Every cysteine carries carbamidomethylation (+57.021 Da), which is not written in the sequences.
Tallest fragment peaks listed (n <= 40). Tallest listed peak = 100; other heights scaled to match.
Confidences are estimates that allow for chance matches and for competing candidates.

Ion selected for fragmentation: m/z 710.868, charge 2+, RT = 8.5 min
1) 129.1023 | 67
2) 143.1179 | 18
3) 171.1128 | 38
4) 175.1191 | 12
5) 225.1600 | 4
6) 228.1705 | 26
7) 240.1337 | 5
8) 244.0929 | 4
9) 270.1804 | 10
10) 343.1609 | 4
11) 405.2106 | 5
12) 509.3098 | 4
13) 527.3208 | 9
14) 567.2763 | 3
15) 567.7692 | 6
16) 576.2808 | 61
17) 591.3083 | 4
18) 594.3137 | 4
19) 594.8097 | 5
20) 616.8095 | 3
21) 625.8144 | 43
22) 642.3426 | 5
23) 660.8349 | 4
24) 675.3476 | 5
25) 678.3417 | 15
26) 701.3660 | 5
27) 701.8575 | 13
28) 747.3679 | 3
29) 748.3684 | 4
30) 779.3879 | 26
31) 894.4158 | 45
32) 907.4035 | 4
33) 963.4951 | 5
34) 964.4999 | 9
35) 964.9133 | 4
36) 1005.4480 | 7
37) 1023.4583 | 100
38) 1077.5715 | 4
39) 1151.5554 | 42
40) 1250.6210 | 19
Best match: AVVKEDTSSVTER [very strong]
Modifications: none
Formula: C58H101N17O24
Calculated monoisotopic mass: 1419.7205 Da
Explained intensity: 79%
Residues whose order the peaks leave open: S9-V10, T11-E12
Marked peaks: 143.1179 is a2, 171.1128 is b2, 175.1191 is y1, 228.1705 is int VK, 270.1804 is b3, 405.2106 is y3, 509.3098 is b5-H2O, 527.3208 is b5, 567.2763 is y10-H2O 2+, 567.7692 is y10-NH3 2+, 576.2808 is y10 2+, 591.3083 is y5, 616.8095 is y11-H2O 2+, 625.8144 is y11 2+, 642.3426 is b6, 675.3476 is y12 2+, 678.3417 is y6, 701.8575 is prec-H2O 2+, 779.3879 is y7, 894.4158 is y8, 1005.4480 is y9-H2O, 1023.4583 is y9, 1151.5554 is y10, 1250.6210 is y11

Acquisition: The proteins underwent trypsin digestion. How were the ions fragmented? By HCD.